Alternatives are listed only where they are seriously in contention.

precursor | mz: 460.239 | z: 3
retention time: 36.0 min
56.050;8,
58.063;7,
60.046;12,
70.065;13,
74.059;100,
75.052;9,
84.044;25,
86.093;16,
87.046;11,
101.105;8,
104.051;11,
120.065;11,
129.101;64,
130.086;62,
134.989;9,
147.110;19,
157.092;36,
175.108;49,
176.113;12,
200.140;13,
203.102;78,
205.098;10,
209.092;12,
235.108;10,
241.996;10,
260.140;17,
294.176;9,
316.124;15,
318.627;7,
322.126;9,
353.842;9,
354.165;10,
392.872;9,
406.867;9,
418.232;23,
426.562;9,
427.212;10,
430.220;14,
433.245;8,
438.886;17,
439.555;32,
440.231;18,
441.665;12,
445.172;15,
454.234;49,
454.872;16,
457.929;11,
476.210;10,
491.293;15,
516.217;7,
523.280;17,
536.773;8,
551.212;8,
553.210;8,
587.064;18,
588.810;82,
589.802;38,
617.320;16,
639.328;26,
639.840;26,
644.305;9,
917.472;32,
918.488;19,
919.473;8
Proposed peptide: TTMKPLM(+15.99)DNIAK (probable)
Molecular formula: C58H103N15O19S2; Theoretical neutral mass: 1377.6996 Da; Measured neutral mass: 1377.695 Da
Interpreted peaks: 70.07 Imm-P, 74.06 y1++, 86.09 Imm-L/I, 101.11 Imm-K, 104.05 Imm-M, 129.10 y1-H2O, 130.09 y1-NH3, 147.11 y1, 175.11 a2, 200.14 y2-H2O, 203.10 b2, 260.14 int MK, 316.12 b3-H2O, 354.17 y6++, 392.87 y10+++, 454.23 precursor-H2O+++, 516.22 b9-NH3++, 523.28 y9++, 588.81 y10++, 639.33 y11++, 917.47 y8

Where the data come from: The biological source of the sample is Haloferax mediterranei ATCC 33500. Experimental condition: strain: R-4 (ATCC 33500); material: membrane fraction (detergent micelles); genotype: wild type; treatment: anaerobic with 50 mM nitrate (denitrifying); time: 6 days anaerobic incubation; medium: 20% salt water with 0.5% yeast extract; extract: Triton X-100 solubilised membrane proteins; method: reversed-phase peptide LC, positive ESI QTOF, Auto MS/MS. Cleaved with trypsin. Fragmentation was carried out by CID.